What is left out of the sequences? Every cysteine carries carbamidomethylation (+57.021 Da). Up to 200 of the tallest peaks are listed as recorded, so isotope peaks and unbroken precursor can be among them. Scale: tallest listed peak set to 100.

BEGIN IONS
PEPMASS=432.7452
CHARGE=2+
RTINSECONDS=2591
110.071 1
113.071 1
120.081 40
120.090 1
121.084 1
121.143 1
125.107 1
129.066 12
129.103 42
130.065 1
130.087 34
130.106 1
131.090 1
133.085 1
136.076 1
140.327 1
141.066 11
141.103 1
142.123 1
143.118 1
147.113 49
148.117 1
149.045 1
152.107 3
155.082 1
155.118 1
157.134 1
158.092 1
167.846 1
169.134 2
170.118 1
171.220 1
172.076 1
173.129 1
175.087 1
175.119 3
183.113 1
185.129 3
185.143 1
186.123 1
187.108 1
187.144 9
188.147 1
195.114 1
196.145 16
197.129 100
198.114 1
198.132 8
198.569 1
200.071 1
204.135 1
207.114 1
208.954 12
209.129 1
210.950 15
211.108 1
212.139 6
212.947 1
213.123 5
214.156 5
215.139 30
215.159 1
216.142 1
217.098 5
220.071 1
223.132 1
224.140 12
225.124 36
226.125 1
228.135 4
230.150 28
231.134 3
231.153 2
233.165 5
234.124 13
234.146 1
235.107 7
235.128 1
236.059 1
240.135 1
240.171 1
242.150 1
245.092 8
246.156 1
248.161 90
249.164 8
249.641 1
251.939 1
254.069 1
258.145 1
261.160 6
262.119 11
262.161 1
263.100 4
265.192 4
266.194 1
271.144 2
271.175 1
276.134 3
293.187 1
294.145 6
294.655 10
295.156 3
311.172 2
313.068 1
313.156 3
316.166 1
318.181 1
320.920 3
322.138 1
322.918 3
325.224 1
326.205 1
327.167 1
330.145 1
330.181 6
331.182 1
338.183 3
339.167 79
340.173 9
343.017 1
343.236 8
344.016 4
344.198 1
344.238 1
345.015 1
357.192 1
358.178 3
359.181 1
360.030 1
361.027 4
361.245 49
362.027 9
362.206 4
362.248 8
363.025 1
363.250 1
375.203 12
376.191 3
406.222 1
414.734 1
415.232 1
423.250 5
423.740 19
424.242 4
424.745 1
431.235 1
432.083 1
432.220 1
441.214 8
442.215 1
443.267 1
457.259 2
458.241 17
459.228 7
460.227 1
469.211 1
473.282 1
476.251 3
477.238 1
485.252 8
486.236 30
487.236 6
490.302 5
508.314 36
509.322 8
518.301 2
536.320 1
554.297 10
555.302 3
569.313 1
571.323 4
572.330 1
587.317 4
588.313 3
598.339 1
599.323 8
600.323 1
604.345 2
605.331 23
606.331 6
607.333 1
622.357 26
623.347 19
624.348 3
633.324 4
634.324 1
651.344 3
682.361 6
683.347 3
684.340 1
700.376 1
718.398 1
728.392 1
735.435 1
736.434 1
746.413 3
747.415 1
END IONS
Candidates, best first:
  Q[Deamidated]LNFLTK	likely
  QLNFLTK isolated at M+1	long shot
A deamidated peptide is hard to tell from a heavier isotope of the unmodified one.
From protein: Scaffold protein ILK (ILK, Q13418) | Protein positions: 192-198 | Protein's organism: Homo sapiens | Precursor neutral mass: 863.476 Da
Ion assignments (first sequence):
m/z 120.08: immonium F
m/z 121.08: immonium F iso1
m/z 129.10: y1-H2O
m/z 130.09: y1-NH3
m/z 130.11: y1-H2O iso1
m/z 131.09: y1-NH3 iso1
m/z 147.11: y1
m/z 148.12: y1 iso1
m/z 215.14: a2
m/z 216.14: a2 iso1
m/z 225.12: b2-H2O
m/z 226.13: b2-H2O iso1
m/z 228.14: internal-LN
m/z 230.15: y2-H2O
m/z 231.13: y2-NH3
m/z 231.15: y2-H2O iso1
m/z 233.17: internal-FL-CO
m/z 234.12: internal-NF-CO
m/z 235.13: internal-NF-CO iso1
m/z 248.16: y2
m/z 249.16: y2 iso1
m/z 261.16: internal-FL
m/z 262.12: internal-NF
m/z 262.16: internal-FL iso1
m/z 339.17: b3-H2O
m/z 340.17: b3-H2O iso1
m/z 343.24: y3-H2O
m/z 344.20: internal-FLT-H2O
m/z 344.24: y3-H2O iso1
m/z 361.25: y3
m/z 362.21: internal-FLT
m/z 362.25: y3 iso1
m/z 363.25: y3 iso2
m/z 375.20: internal-LNF
m/z 423.74: parent-H2O 2+
m/z 424.24: parent-H2O 2+ iso1
m/z 424.75: parent-H2O 2+ iso2
m/z 476.25: internal-NFLT
m/z 486.24: b4-H2O
m/z 487.24: b4-H2O iso1
m/z 490.30: y4-H2O
m/z 508.31: y4
m/z 509.32: y4 iso1
m/z 599.32: b5-H2O
m/z 600.32: b5-H2O iso1
m/z 604.35: y5-H2O
m/z 605.33: y5-NH3
m/z 606.33: y5-NH3 iso1
m/z 607.33: y5-NH3 iso2
m/z 622.36: y5
m/z 735.44: y6
m/z 736.43: y6 iso1

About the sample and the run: Sample source (organism): Homo sapiens. Protease for the digest: trypsin. Fragmentation used: HCD.